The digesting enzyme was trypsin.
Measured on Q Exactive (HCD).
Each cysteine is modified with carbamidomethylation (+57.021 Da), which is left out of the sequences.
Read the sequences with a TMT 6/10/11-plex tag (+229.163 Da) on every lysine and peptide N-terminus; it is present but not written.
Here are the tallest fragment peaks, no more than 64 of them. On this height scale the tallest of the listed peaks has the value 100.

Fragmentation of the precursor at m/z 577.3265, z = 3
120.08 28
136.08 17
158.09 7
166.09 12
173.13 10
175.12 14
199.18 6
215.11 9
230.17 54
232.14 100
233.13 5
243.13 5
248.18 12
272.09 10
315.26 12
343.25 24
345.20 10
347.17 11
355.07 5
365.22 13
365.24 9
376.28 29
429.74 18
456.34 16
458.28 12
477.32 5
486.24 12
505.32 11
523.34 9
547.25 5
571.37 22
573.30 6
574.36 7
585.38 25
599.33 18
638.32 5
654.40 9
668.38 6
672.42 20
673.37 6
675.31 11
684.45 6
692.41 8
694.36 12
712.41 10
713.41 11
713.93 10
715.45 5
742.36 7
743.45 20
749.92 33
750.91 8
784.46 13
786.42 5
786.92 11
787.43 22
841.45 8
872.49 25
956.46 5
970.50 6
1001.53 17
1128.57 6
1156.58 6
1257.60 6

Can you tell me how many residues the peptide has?
13 amino acid residues.

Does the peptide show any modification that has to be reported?
None.

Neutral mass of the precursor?
1728.958 Da, calculated as (m/z − 1.00728) × 3.

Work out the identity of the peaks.
175.12 (y1); 232.14 (y2); 347.17 (y3); 365.22 (y6(2+)); 429.74 (y7(2+)); 573.30 (y10(2+)); 694.36 (y12(2+)); 343.25 (b1); 456.34 (b2); 585.38 (b3); 672.42 (b4); 743.45 (b5); 872.49 (b6); 1001.53 (b7); 692.41 (b10(2+)); 749.92 (b11(2+)); 158.09 (y1-17); 215.11 (y2-17); 486.24 (y4-17); 243.13 (y4-18(2+)); 599.33 (y5-17); 712.41 (y6-17); 841.45 (y7-17); 970.50 (y8-17); 1128.57 (y10-17); 1257.60 (y11-17); 654.40 (b4-18); 315.26 (a1); 715.45 (a5); 230.17 (tag ion)

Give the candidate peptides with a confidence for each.
LIESAEELIRDGR [almost certain]

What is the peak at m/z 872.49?
The identity of the m/z 872.49 peak is b6: the first 6 residues (LIESAE), charge 1+.